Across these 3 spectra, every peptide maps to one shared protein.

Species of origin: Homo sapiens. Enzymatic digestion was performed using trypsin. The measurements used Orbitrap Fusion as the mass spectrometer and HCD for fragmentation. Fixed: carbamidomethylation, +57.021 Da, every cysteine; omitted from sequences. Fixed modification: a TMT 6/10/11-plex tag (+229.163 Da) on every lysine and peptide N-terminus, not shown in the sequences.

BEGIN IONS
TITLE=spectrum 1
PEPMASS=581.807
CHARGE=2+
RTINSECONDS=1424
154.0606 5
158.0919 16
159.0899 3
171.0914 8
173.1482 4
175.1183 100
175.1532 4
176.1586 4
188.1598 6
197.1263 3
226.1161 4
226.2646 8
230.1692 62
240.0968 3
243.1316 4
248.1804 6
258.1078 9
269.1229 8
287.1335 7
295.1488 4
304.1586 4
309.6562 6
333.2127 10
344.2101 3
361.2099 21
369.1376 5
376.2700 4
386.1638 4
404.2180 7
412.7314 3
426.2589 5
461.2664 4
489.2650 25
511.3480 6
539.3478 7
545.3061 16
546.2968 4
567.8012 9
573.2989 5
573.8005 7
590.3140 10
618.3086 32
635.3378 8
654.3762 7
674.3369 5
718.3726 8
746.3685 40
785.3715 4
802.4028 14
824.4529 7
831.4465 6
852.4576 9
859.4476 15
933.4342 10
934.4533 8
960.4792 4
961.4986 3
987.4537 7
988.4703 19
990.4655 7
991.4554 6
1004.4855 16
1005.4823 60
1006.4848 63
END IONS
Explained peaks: y1 +R (175.1183) | y2 +E (304.1586) | y4 +QL (545.3061) | y5 +E (674.3369) | y6 +Q (802.4028) | b1 +M (361.2099) | b2 +Q (489.2650) | b3 +E (618.3086) | b4 +Q (746.3685) | b5 +L (859.4476) | y1-NH3 (158.0919) | y2-NH3 (287.1335) | y6-NH3 (785.3715) | a1 (333.2127) | a2 (461.2664) | a3 (590.3140) | a4 (718.3726) | precursor-NH3++ (573.2989) | int. QE-H2O (240.0968) | int. LE (243.1316) | int. QE (258.1078) | int. QEQ (386.1638) | whole tag (230.1692)
Matches: {"MQEQLER": "99%"}

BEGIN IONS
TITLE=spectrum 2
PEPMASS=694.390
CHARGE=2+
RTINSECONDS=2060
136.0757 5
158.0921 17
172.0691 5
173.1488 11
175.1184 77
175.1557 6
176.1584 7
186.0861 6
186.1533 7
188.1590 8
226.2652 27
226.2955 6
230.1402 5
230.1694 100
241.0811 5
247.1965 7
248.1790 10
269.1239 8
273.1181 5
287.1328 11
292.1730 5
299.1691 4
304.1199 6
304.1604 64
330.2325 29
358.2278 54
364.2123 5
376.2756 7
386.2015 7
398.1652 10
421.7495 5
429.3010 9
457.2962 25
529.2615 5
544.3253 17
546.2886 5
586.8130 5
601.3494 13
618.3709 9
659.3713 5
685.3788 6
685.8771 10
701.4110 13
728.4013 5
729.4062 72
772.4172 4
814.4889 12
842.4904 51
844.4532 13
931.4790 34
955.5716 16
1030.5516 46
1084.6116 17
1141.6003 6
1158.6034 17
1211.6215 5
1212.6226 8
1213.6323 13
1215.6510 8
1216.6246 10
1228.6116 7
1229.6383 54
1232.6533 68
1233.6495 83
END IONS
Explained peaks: y1 +R (175.1184) | y2 +E (304.1604) | y4 +LE (546.2886) | y5 +L (659.3713) | y7 +GQ (844.4532) | y8 +S (931.4790) | y9 +V (1030.5516) | b1 +Q (358.2278) | b2 +V (457.2962) | b3 +S (544.3253) | b4 +G (601.3494) | b5 +Q (729.4062) | b6 +L (842.4904) | b7 +L (955.5716) | b8 +E (1084.6116) | y1-NH3 (158.0921) | y2-NH3 (287.1328) | y4-NH3 (529.2615) | a1 (330.2325) | a2 (429.3010) | a5 (701.4110) | precursor-H2O++ (685.3788) | precursor-NH3++ (685.8771) | int. GQ (186.0861) | int. SGQ (273.1181) | int. GQL (299.1691) | int. SGQL (386.2015) | whole tag (230.1694)
Matches: {"QVSGQLLEER": "99%"}

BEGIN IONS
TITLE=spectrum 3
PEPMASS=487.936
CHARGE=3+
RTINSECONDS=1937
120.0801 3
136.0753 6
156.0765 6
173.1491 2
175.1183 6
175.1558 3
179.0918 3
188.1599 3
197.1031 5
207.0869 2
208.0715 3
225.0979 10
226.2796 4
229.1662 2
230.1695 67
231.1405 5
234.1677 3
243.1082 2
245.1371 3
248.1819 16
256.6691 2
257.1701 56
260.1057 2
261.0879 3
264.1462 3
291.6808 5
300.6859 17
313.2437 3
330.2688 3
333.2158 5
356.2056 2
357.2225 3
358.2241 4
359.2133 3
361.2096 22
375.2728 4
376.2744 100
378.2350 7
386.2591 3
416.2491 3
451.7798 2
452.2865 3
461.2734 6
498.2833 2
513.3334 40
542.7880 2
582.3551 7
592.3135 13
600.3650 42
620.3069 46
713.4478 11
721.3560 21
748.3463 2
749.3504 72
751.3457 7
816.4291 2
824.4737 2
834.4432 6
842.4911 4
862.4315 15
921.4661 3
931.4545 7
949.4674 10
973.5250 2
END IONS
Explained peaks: y1 +K (376.2744) | y2 +H (513.3334) | y2++ (257.1701) | y3 +S (600.3650) | y3++ (300.6859) | y4 +L (713.4478) | y5 +E (842.4911) | y6 +M (973.5250) | b1 +M (361.2096) | b3 +QM (620.3069) | b4 +E (749.3504) | b5 +L (862.4315) | b6 +S (949.4674) | y3-H2O (582.3551) | y3-H2O++ (291.6808) | y5-H2O (824.4737) | y7-NH3++ (542.7880) | b6-H2O (931.4545) | a1 (333.2158) | a2 (461.2734) | a3 (592.3135) | a4 (721.3560) | a5 (834.4432) | a6 (921.4661) | int. SH-CO (197.1031) | int. SH-H2O (207.0869) | int. SH (225.0979) | int. QM (260.1057) | int. ME (261.0879) | whole tag (230.1695)
Matches: {"MQMELSHK": "99%"}

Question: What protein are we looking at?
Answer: Mitotic spindle assembly checkpoint protein MAD1 (MAD1L1, Q9Y6D9).

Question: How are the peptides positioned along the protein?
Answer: MQMELSHK (72-79), MQEQLER (124-130), QVSGQLLEER (375-384).

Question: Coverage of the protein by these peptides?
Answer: Together they cover 25 out of 718 residues (3%).